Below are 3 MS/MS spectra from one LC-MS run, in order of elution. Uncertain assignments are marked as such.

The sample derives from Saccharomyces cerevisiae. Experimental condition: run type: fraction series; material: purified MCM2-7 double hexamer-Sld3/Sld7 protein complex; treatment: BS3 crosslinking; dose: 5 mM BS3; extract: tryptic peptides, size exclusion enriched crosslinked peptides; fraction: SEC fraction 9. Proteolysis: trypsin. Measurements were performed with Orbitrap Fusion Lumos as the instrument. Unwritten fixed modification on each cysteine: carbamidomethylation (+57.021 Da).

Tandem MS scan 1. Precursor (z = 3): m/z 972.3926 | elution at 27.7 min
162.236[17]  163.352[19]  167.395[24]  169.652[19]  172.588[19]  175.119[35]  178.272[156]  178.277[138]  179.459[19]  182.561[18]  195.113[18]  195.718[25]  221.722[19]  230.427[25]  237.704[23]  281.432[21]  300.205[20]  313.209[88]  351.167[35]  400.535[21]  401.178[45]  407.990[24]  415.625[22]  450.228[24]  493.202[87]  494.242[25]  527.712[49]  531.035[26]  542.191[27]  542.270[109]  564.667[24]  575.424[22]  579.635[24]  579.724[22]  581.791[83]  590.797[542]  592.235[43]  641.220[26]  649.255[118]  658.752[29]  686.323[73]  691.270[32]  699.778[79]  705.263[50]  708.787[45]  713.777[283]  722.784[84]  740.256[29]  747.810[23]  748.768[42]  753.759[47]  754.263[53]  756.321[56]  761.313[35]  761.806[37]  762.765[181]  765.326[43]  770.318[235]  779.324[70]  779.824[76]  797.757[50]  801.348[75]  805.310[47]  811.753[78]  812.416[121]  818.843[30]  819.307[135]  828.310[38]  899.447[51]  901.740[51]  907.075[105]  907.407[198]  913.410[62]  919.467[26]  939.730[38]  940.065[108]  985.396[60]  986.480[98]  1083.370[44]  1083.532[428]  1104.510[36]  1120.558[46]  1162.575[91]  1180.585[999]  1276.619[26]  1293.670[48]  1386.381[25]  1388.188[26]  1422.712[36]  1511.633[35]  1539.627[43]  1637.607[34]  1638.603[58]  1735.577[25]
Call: RREEDDS(ph)DS(ph)ENELPPSSPQQHFR
Match probability: 99%
Next best: none close
Precursor error: +0.1 ppm; Cleavages seen: 12 of 22; Measured neutral mass: 2914.156 Da
Ions assigned: 175.119 (y1), 195.113 (internal PP), 313.209 (b2), 401.178 (b6++), 450.228 (y7++), 493.202 (b8-H3PO4++), 542.191 (b8++), 542.270 (y9++), 581.791 (y10-H2O++), 590.797 (y10++), 641.220 (b10-H3PO4++), 686.323 (b5), 762.765 (b12-H3PO4++), 801.348 (b6), 811.753 (b12++), 812.416 (y6), 819.307 (b13-H3PO4++), 899.447 (y7), 939.730 (precursor-H3PO4+++), 940.065 (precursor-H3PO4+++ M+1), 985.396 (b8-H3PO4), 986.480 (y8), 1083.370 (b8), 1083.532 (y9), 1162.575 (y10-H2O), 1180.585 (y10), 1293.670 (y11), 1422.712 (y12), 1637.607 (b13-H3PO4), 1638.603 (b13-H3PO4 M+1), 1735.577 (b13)

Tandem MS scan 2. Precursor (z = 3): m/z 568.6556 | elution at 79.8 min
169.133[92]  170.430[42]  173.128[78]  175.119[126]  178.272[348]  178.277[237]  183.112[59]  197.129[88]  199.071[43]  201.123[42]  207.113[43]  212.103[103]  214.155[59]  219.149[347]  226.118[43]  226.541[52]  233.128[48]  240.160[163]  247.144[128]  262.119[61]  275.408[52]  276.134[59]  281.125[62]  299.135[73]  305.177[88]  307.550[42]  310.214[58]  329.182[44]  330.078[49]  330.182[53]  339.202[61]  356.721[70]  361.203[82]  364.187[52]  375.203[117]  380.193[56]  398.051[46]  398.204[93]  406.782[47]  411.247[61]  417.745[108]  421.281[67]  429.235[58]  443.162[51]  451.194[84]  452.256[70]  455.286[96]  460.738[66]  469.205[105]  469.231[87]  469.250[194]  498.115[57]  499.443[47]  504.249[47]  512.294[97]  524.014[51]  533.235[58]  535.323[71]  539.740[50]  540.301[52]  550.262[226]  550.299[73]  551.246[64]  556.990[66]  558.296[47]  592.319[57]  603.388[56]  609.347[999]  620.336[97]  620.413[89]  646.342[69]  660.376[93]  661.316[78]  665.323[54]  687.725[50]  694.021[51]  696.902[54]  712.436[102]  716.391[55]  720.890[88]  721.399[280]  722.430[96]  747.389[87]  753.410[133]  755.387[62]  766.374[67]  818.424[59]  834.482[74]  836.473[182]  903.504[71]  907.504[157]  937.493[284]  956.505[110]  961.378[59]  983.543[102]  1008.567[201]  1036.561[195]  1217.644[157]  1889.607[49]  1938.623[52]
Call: no confident match
Measured neutral mass: 1702.945 Da

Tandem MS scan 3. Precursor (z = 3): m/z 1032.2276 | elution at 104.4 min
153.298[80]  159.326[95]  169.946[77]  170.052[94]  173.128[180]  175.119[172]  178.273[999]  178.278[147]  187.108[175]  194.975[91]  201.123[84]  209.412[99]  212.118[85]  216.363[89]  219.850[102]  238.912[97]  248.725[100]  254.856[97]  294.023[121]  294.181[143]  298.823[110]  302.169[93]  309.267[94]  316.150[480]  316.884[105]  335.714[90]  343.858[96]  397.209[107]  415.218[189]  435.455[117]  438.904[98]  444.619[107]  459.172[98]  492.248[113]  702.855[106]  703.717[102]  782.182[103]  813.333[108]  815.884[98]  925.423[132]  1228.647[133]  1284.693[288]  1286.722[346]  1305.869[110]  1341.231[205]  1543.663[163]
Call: none found
Measured neutral mass: 3093.661 Da